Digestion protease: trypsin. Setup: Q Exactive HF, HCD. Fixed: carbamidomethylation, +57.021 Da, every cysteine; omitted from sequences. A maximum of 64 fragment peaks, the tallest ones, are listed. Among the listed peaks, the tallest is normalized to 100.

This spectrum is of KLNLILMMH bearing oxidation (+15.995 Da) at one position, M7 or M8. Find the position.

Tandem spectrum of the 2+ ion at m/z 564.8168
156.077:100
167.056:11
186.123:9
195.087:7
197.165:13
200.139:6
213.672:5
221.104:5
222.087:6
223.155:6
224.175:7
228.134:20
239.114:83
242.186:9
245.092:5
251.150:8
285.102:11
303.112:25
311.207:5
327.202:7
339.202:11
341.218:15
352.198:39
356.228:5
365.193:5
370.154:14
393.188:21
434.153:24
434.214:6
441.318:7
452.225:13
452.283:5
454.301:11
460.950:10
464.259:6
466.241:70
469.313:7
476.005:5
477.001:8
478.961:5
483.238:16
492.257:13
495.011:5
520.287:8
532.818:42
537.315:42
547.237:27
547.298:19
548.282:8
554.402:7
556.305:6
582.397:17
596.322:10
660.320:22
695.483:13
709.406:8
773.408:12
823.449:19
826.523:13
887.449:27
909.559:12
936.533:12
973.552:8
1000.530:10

Placement on M8 fits y(2) at 303.112 and b(7) at 826.523; placement on M7 does not. The site is M8: KLNLILMM[Oxidation]H.

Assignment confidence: 99%
Peak labels:
mz,ion
156.08,y(1)
224.18,b(2)-H2O
239.11,y(2)-CH4SO
242.19,b(2)
285.10,y(2)-H2O
303.11,y(2)
339.20,b(3)-NH3
341.22,int LNL
356.23,b(3)
370.15,y(3)-CH4SO
434.15,y(3)
441.32,a(4)
452.28,b(4)-NH3
454.30,int LNLI
469.31,b(4)
483.24,y(4)-CH4SO
492.26,y(8)-NH3(2+)
532.82,parent-CH4SO(2+)
547.24,y(4)
554.40,a(5)
556.31,parent-NH3(2+)
582.40,b(5)
596.32,y(5)-CH4SO
660.32,y(5)
695.48,b(6)
709.41,y(6)-CH4SO
773.41,y(6)
823.45,y(7)-CH4SO
826.52,b(7)
887.45,y(7)
909.56,b(8)-CH4SO
936.53,y(8)-CH4SO
973.55,b(8)
1000.53,y(8)